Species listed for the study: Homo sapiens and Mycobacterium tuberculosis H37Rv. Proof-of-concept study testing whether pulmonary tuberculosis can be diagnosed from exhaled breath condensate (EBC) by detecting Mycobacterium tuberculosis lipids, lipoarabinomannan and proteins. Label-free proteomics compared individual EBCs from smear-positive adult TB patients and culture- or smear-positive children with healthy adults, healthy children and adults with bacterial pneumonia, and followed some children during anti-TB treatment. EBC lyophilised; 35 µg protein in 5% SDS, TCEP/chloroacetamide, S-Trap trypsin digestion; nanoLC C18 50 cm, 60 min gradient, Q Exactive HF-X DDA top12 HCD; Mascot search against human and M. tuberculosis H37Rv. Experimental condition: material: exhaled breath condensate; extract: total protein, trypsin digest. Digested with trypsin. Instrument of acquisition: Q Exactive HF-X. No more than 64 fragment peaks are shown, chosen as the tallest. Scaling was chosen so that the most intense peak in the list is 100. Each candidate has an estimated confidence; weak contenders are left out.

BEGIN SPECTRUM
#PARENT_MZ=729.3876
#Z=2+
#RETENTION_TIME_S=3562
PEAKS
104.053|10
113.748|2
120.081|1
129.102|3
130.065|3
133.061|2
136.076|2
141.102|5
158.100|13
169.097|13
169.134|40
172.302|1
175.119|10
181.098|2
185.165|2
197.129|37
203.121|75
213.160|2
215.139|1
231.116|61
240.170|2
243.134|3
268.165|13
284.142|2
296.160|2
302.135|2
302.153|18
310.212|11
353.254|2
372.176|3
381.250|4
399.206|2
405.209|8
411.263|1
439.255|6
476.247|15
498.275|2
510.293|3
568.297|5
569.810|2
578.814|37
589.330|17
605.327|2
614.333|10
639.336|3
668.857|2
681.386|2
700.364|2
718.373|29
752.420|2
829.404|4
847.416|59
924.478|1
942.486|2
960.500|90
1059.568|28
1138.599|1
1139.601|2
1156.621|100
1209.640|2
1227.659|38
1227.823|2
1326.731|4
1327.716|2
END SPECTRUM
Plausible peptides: {"MVAPVLEEIATER": "high"}
Formula: C63H108N16O21S; Monoisotopic mass: 1456.7596 Da; Explained intensity: 94%; Cleavages seen: 11 of 12; Taxon: Mycobacterium tuberculosis; Measured neutral mass: 1456.761 Da; Stretches of unproven order: T11-E12
Fragment matches: y(1) +R = 175.119 | y(3) +TE = 405.209 | y(4) +A = 476.247 | y(5) +I = 589.330 | y(6) +E = 718.373 | y(7) +E = 847.416 | y(8) +L = 960.500 | y(9) +V = 1059.568 | y(10) +P = 1156.621 | y(10)^2 = 578.814 | y(11) +A = 1227.659 | y(11)^2 = 614.333 | y(12) +V = 1326.731 | b(2) +MV = 231.116 | b(3) +A = 302.153 | b(4) +P = 399.206 | b(5) +V = 498.275 | y(6)-H2O = 700.364 | y(7)-H2O = 829.404 | y(8)-H2O = 942.486 | y(10)-NH3 = 1139.601 | y(10)-H2O^2 = 569.810 | y(11)-H2O = 1209.640 | y(11)-H2O^2 = 605.327 | b(3)-H2O = 284.142 | a(2) = 203.121 | int. AP-CO = 141.102 | int. AP = 169.097 | int. PV-CO = 169.134 | int. VL-CO = 185.165 | int. PV = 197.129 | int. VL = 213.160 | int. LE-CO = 215.139 | int. LE = 243.134 | int. VAP = 268.165 | int. ATE = 302.135 | int. PVL = 310.212 | int. LEE = 372.176 | int. APVL = 381.250 | int. PVLE = 439.255 | int. PVLEE = 568.297 | int. PVLEEI = 681.386 | immonium M = 104.053